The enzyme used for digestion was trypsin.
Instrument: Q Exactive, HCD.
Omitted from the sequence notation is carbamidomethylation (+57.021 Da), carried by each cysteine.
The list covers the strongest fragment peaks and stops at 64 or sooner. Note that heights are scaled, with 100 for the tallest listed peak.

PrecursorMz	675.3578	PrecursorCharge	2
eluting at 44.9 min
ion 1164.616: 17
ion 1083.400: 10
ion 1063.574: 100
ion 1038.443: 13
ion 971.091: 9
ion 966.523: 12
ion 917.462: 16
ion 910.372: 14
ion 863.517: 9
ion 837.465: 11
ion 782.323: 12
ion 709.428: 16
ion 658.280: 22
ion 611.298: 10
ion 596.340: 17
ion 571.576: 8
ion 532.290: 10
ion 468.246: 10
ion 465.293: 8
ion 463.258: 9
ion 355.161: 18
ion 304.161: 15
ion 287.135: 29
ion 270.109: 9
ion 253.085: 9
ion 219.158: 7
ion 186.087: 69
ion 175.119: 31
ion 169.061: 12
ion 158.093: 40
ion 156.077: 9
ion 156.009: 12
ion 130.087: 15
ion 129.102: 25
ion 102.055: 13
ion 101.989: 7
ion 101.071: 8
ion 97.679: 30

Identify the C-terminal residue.
Lysine [K].

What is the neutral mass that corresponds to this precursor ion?
Result 1348.701 Da; calc: (m/z − 1.00728) × 2.

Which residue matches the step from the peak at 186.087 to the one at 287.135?
Peak-to-peak difference 101.048; matches threonine (T), residue mass 101.048.

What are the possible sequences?
#1 NATPEQIKSAYK | 99%

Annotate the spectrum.
101.071	Imm-Q
102.055	Imm-E
129.102	y1-H2O+
130.087	y1-NH3+
158.093	a2+
169.061	b2-NH3+
186.087	b2+
270.109	b3-NH3+
287.135	b3+
355.161	internal-PEQ
468.246	y4+
532.290	y9++
596.340	y5+
709.428	y6+
966.523	y8+
1063.574	y9+
1164.616	y10+

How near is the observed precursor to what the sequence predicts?
The mass error is +1.8 ppm, as the calculated m/z is 675.3566.

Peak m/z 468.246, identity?
m/z 468.246 corresponds to y4+, i.e. the last 4 residues (SAYK), charge 1+.